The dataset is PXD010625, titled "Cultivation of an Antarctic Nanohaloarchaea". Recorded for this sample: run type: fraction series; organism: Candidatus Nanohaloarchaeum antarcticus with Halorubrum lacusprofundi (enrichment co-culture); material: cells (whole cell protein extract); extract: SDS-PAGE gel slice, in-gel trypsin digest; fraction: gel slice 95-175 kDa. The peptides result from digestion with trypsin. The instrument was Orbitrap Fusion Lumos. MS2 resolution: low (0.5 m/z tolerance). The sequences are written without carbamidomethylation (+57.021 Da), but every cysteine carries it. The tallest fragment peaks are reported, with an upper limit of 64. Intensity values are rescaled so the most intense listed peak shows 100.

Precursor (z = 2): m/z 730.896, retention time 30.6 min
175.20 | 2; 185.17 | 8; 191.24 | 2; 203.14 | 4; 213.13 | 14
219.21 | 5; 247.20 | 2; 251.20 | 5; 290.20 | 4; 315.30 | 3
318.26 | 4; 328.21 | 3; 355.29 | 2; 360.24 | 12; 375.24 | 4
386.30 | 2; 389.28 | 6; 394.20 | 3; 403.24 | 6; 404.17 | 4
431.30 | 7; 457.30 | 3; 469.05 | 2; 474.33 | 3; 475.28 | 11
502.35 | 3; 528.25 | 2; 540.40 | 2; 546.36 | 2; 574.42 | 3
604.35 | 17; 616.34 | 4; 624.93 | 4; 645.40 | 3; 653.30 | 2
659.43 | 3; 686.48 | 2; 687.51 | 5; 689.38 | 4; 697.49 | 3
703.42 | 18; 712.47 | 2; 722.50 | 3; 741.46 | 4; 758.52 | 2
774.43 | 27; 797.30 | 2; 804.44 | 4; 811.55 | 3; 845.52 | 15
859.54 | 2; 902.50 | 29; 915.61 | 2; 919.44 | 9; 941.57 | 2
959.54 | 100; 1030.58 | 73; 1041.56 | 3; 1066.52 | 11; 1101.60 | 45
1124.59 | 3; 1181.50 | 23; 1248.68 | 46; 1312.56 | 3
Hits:
1. IVFAAGGAAVEATQR (confidence 99%)
PTMs: none; Formula: C64H105N19O20; Monoisotopic mass: 1459.7783 Da; Bond coverage: 11 of 14; Measured neutral mass: 1459.777 Da; Stretches of unproven order: I1-V2, A12-Q14
Marked peaks:
175.20 | 2 [y1]; 185.17 | 8 [a2]; 191.24 | 2 [n/a]; 203.14 | 4 [n/a]; 213.13 | 14 [b2]
219.21 | 5 [n/a]; 247.20 | 2 [n/a]; 251.20 | 5 [n/a]; 290.20 | 4 [n/a]; 315.30 | 3 [n/a]
318.26 | 4 [n/a]; 328.21 | 3 [n/a]; 355.29 | 2 [n/a]; 360.24 | 12 [b3]; 375.24 | 4 [n/a]
386.30 | 2 [y3-H2O]; 389.28 | 6 [n/a]; 394.20 | 3 [n/a]; 403.24 | 6 [a4]; 404.17 | 4 [n/a]
431.30 | 7 [b4]; 457.30 | 3 [y4-H2O]; 469.05 | 2 [n/a]; 474.33 | 3 [a5]; 475.28 | 11 [y4]
502.35 | 3 [b5]; 528.25 | 2 [n/a]; 540.40 | 2 [n/a]; 546.36 | 2 [n/a]; 574.42 | 3 [n/a]
604.35 | 17 [y5]; 616.34 | 4 [b7]; 624.93 | 4 [y13^2+]; 645.40 | 3 [n/a]; 653.30 | 2 [n/a]
659.43 | 3 [a8]; 686.48 | 2 [y6-NH3]; 687.51 | 5 [b8]; 689.38 | 4 [n/a]; 697.49 | 3 [n/a]
703.42 | 18 [y6]; 712.47 | 2 [n/a]; 722.50 | 3 [n/a]; 741.46 | 4 [n/a]; 758.52 | 2 [b9]
774.43 | 27 [y7]; 797.30 | 2 [n/a]; 804.44 | 4 [n/a]; 811.55 | 3 [n/a]; 845.52 | 15 [y8]
859.54 | 2 [n/a]; 902.50 | 29 [y9]; 915.61 | 2 [n/a]; 919.44 | 9 [n/a]; 941.57 | 2 [y10-H2O]
959.54 | 100 [y10]; 1030.58 | 73 [y11]; 1041.56 | 3 [n/a]; 1066.52 | 11 [n/a]; 1101.60 | 45 [y12]
1124.59 | 3 [n/a]; 1181.50 | 23 [n/a]; 1248.68 | 46 [y13]; 1312.56 | 3 [n/a]